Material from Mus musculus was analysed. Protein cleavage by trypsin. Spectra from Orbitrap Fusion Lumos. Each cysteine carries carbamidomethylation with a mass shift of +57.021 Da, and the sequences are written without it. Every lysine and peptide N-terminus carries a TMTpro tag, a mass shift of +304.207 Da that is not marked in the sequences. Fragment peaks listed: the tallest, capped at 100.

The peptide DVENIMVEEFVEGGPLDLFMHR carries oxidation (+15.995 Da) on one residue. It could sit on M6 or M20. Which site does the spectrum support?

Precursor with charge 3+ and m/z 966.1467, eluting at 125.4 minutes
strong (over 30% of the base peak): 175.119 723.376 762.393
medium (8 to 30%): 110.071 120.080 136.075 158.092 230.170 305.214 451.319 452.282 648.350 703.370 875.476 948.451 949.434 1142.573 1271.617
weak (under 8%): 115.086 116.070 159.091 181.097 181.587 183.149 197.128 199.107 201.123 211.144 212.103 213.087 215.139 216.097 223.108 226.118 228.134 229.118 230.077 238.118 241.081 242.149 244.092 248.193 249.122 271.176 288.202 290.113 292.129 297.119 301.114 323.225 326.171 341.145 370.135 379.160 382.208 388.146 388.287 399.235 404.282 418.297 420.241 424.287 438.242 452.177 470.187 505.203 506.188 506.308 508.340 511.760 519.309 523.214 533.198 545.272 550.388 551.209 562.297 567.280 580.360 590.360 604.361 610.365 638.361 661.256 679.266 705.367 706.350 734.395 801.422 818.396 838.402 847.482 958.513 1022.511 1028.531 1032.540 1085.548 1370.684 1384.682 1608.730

Supporting ion data: y5 at 703.370, y10 at 1142.573 and y11 at 1271.617. Fit: M6, not M20. The site is M6, and the peptide is written DVENIM[Oxidation]VEEFVEGGPLDLFMHR.

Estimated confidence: 0.99
Annotated peaks:
| m/z | ion |
|---|---|
| 110.071 | imm. H |
| 120.080 | imm. F |
| 158.092 | y1-NH3 |
| 175.119 | y1 |
| 212.103 | int. GGP |
| 244.092 | int. EGG |
| 305.214 | intact tag |
| 326.171 | int. PLD |
| 341.145 | int. EGGP |
| 420.241 | b1 |
| 519.309 | b2 |
| 648.350 | b3 |
| 703.370 | y5 |
| 734.395 | a4 |
| 762.393 | b4 |
| 818.396 | y6 |
| 847.482 | a5 |
| 875.476 | b5 |
| 958.513 | b6-CH4SO |
| 1022.511 | b6 |
| 1028.531 | y8 |
| 1085.548 | y9 |
| 1142.573 | y10 |
| 1271.617 | y11 |
| 1370.684 | y12 |